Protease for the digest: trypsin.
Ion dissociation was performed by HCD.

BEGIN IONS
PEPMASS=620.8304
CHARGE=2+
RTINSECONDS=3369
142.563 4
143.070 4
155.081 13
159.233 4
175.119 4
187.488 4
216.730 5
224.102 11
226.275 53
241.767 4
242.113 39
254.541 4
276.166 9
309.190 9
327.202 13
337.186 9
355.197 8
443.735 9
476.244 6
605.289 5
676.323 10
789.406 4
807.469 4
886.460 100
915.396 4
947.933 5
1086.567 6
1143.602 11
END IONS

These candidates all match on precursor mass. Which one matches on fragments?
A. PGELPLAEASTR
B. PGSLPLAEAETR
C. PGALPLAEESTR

Select B (PGSLPLAEAETR).

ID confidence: 99%
Labelled peaks: 175.119 y1, 276.166 y2, 476.244 y4, 605.289 y5, 676.323 y6, 789.406 y7, 886.460 y8, 443.735 y8²⁺, 1086.567 y10, 1143.602 y11, 155.081 b2, 242.113 b3, 355.197 b4, 224.102 b3-H2O, 337.186 b4-H2O, 327.202 a4